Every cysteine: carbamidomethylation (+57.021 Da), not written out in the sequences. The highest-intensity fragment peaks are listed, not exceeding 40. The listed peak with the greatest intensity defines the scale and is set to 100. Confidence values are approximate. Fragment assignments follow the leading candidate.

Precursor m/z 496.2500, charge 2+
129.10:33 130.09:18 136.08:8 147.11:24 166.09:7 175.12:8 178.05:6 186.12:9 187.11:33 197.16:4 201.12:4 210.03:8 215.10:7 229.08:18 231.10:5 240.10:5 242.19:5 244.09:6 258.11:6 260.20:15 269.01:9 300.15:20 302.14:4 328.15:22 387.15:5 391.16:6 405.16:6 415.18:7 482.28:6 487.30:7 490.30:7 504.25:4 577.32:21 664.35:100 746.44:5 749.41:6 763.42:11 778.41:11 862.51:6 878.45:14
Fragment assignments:
- 664.35: y6
- 187.11: int VS
- 129.10: y1-H2O
- 147.11: y1
- 328.15: b3
- 577.32: y5
- 300.15: a3
- 229.08: b2
- 130.09: y1-NH3
- 260.20: y2
- 878.45: y8
- 763.42: y7
- 215.10: int DV
- 415.18: b4
- 405.16: int SSTE
- 231.10: int TE
- 242.19: y2-H2O
- 302.14: int DVS
Candidates, best first:
1. (ac)-ADVSSTELK 0.99
Precursor mass error: -1.5 ppm
Matched intensity: 72%
Bond coverage: 6 of 8
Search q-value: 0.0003
Source protein: Coactosin (coaA, P34121)
Species: Dictyostelium discoideum
Precursor neutral mass: 990.485 Da

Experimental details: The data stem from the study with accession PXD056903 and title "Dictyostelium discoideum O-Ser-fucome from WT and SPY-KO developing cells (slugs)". Taxonomy: Dictyostelium discoideum. Recorded for this sample: strain: AX3; genotype: wild type; treatment: immunoprecipitation with anti-O-Ser-fucose antibody; extract: anti-FOS immunoprecipitate. Enzyme: trypsin. Spectra were recorded on Q Exactive Plus using HCD fragmentation.